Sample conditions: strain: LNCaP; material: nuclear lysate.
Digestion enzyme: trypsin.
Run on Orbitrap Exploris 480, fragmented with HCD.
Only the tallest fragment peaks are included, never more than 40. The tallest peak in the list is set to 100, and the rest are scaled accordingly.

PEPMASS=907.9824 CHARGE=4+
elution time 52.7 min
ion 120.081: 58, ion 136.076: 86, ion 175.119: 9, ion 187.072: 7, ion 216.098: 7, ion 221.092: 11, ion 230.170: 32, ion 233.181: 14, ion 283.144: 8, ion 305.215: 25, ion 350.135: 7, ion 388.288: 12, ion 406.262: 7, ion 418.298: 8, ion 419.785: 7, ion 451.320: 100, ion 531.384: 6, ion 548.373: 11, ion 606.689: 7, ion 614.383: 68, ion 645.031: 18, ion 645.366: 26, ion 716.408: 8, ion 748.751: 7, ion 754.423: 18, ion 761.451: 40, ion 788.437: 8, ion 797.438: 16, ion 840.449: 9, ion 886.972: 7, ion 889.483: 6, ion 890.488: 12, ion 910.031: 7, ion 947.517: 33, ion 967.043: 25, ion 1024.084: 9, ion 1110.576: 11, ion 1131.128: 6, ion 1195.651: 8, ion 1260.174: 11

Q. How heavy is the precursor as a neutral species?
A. M = (m/z − 1.00728) × 4 = 3627.900 Da.

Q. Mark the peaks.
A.
y(1) 451.320
y(2) 614.383
y(3) 761.451
y(4) 890.488
y(5) 947.517
y(6) 1110.576
b(1) 406.262
b(2)++ 419.785
b(10)+++ 606.689
b(11)++ 967.043
b(11)+++ 645.031
b(13)+++ 716.408
b(14)++ 1131.128
b(14)+++ 754.423
b(15)++ 1195.651
b(15)+++ 797.438
b(16)++ 1260.174
b(16)+++ 840.449
internal GE 187.072
internal TN 216.098
internal YG 221.092
internal EYG 350.135
imm F 120.081
imm Y 136.076
whole tag 305.215
b(11)+++ 13C 645.366

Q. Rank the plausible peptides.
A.
  [+304.2071]-TK[+304.2071]PIWTRNPDDITNEEYGEFYK[+304.2071], 99%

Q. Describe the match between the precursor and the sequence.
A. theoretical_mz=907.9831; error=-0.7 ppm.

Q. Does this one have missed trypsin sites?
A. Count: 1. Location: after R7.

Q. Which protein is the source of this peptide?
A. Heat shock protein HSP 90-alpha (HSP90AA1, P07900), residues 293 to 314.

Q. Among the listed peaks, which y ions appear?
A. y1, y2, y3, y4, y5 and y6.